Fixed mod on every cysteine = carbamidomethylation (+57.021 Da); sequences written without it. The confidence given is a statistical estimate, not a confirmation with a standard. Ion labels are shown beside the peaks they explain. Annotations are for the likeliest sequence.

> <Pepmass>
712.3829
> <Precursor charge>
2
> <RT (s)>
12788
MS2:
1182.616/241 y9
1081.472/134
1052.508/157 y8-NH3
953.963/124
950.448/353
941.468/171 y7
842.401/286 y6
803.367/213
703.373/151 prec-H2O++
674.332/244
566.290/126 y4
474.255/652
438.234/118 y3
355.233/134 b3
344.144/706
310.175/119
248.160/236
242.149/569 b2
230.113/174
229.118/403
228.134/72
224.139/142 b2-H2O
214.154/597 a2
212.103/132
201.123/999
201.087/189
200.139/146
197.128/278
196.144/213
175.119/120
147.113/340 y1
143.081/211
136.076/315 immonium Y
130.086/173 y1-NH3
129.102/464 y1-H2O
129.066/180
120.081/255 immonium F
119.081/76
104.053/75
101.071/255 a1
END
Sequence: QILQVFEQYQK
Estimated probability: 0.98
Modifications: none
Elemental formula: C66H102N16O19
Precursor neutral mass: 1422.751 Da
Looks chimeric with: DLDMFEAEPETK [z=2] - b2 (229.118), y2 (248.160), b3 (344.144), y4 (474.255), y6 (674.332), y8 (950.448)

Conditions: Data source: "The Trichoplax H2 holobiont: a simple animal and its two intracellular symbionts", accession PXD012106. Source organism: Trichoplax sp. H2. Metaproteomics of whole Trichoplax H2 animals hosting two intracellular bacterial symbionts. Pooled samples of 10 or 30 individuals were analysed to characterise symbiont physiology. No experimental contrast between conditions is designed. The sample: material: whole animals. Digest: trypsin. Recorded with HCD fragmentation (instrument: Q Exactive).